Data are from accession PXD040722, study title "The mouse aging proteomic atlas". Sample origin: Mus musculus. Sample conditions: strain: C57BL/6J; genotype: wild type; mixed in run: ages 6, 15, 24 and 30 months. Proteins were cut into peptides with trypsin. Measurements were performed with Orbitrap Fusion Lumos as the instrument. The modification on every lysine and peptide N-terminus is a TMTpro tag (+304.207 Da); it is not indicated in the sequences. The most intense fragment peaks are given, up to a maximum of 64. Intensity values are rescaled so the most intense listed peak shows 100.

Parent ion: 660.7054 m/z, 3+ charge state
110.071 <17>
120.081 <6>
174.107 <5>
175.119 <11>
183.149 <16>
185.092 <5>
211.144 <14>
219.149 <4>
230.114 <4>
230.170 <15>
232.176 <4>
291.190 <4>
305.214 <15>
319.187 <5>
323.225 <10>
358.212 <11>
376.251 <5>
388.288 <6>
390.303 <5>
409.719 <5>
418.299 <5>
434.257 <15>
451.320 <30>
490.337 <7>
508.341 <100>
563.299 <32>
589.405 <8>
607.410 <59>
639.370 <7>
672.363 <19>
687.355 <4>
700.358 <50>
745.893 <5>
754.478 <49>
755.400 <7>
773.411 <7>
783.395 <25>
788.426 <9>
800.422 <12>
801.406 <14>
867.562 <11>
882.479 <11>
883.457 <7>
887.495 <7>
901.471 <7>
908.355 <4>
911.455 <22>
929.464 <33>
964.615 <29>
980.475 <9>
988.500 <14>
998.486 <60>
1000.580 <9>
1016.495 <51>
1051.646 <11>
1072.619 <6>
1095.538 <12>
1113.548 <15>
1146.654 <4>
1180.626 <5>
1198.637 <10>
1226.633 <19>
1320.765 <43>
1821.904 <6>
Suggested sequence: EEHTQSPIFVGK
Assignment confidence: uncertain
Other possibilities: EEHTQSPLFVGK (uncertain)
Observed mass: 1979.094 Da
Fragment annotation (best match): 110.071 Imm-H, 120.081 Imm-F, 183.149 int. PI-CO, 185.092 int. SP, 211.144 int. PI, 230.114 int. TQ, 305.214 tag ion, 358.212 int. PIF, 434.257 b1, 451.320 y1, 508.341 y2, 563.299 b2, 607.410 y3, 672.363 a3, 687.355 b9^2+, 700.358 b3, 754.478 y4, 773.411 a4, 783.395 b4-H2O, 801.406 b4, 867.562 y5, 901.471 a5, 911.455 b5-H2O, 929.464 b5, 964.615 y6, 988.500 a6, 998.486 b6-H2O, 1016.495 b6, 1051.646 y7, 1095.538 b7-H2O, 1113.548 b7, 1198.637 a8, 1226.633 b8